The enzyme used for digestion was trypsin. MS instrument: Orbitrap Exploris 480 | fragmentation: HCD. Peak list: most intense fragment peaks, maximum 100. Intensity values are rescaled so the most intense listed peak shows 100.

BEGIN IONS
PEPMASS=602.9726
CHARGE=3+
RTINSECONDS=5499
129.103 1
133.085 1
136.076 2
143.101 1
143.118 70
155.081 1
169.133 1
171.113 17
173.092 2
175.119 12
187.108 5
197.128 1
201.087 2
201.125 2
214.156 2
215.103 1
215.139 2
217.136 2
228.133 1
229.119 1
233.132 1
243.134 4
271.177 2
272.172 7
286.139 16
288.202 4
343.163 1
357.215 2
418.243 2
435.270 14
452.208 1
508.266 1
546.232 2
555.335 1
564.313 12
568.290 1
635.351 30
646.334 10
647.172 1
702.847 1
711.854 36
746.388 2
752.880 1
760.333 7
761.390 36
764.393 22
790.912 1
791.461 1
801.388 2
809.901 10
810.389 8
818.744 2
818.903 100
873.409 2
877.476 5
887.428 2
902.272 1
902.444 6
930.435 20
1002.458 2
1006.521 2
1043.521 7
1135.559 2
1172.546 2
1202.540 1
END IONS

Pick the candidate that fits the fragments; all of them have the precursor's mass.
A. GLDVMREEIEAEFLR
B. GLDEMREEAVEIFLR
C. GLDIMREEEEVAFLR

Pick A, GLDVMREEIEAEFLR. In terms of matched b and y ions, the counts are 19 for A, 8 for B and 8 for C.

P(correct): 99%
Ions assigned: 818.903 y13²⁺, 143.118 a2, 711.854 y11²⁺, 761.390 y12²⁺, 635.351 y5, 764.393 y6, 930.435 b8, 171.113 b2, 286.139 b3, 435.270 y3, 175.119 y1, 564.313 y4, 809.901 y13-H2O²⁺, 646.334 y10²⁺, 810.389 y13-NH3²⁺, 1043.521 b9, 902.444 a8, 187.108 internal-DV-CO, 877.476 y7, 288.202 y2, 243.134 internal-EI, 1006.521 y8, 1135.559 y9, 746.388 y6-H2O, 215.139 internal-EI-CO, 201.125 internal-LD-CO, 546.232 internal-MREE, 201.087 internal-EA, 173.092 internal-EA-CO, 271.177 y2-NH3, 801.388 b7, 418.243 y3-NH3, 702.847 y11-H2O²⁺, 229.119 internal-LD, 752.880 y12-NH3²⁺, 215.103 internal-DV, 568.290 y9²⁺